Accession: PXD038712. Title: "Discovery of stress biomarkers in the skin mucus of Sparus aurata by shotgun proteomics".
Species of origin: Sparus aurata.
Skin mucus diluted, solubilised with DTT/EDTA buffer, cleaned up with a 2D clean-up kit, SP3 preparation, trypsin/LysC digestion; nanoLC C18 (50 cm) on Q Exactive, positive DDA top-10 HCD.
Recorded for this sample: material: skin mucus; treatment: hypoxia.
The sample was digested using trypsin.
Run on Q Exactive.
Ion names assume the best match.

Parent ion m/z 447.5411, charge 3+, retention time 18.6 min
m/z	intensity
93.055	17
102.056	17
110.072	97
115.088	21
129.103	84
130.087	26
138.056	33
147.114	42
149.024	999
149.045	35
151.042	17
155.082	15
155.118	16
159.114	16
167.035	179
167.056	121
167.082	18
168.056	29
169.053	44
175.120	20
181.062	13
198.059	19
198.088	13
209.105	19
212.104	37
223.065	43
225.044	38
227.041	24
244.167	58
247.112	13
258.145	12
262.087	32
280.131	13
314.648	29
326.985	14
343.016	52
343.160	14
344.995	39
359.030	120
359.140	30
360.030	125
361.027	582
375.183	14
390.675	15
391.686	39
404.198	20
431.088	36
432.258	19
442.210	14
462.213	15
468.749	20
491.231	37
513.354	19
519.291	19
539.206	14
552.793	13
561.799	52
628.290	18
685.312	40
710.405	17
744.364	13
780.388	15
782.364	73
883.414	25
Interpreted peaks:
110.07 → imm(H)
129.10 → y1-H2O
130.09 → y1-NH3
147.11 → y1
212.10 → b2
244.17 → y2
314.65 → y5(2+)
343.16 → y6(2+)
359.14 → b3
391.69 → y7(2+)
404.20 → y3
442.21 → y8(2+)
491.23 → y4
628.29 → y5
685.31 → y6
782.36 → y7
883.41 → y8
Suggested sequence: PNM[Oxidation]VTPGHSC[Carbamidomethyl]PK
Est. probability: 0.99
Next best: nothing close
Modified residues: oxidation on M3 and carbamidomethylation on C10; Molecular formula: C55H89N17O18S2; Cleavages seen: 10 of 11; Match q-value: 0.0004; Source protein: Fructose-bisphosphate aldolase B (aldob, P53447); Protein positions: 231-242; Species: Sparus aurata; Order taken from the database: P1-N2